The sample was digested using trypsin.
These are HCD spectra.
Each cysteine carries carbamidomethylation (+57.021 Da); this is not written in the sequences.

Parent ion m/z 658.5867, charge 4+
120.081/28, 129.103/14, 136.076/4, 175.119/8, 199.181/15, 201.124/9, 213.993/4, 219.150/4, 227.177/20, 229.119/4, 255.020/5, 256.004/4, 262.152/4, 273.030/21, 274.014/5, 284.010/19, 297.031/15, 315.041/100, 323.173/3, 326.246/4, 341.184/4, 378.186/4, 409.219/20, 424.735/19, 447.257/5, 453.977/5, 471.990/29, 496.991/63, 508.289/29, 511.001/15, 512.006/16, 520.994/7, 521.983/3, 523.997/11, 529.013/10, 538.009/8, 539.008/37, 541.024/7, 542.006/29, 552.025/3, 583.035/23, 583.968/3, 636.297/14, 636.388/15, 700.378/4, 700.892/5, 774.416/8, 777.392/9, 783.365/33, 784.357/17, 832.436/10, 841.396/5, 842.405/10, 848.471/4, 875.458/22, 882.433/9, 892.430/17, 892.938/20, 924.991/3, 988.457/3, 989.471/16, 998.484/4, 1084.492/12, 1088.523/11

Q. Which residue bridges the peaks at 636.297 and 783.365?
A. A gap of 147.068 fits phenylalanine (F), residue mass 147.068.

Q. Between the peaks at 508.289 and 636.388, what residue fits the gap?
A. Peak-to-peak difference 128.099; matches lysine (K), residue mass 128.095.

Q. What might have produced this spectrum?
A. FRMNSFVSDFGRPLEPDKVFSR
Est. probability: 0.99

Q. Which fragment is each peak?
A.
783.365 b6
508.289 y4
120.081 imm F
875.458 y15^2+
892.938 b15^2+ isotope
409.219 y3
424.735 y7^2+
892.430 b15^2+
989.471 b17-H2O^2+
636.388 y5
636.297 b5
1084.492 b9
882.433 b7
774.416 y13^2+
175.119 y1
700.892 y12^2+
848.471 y7
341.184 internal PDK
998.484 b17^2+
262.152 y2
583.968 y15^3+
924.991 y16^2+

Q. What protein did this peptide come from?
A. Melanocortin-2 receptor accessory protein 2 (MRAP2, Q96G30), residues 85 to 106.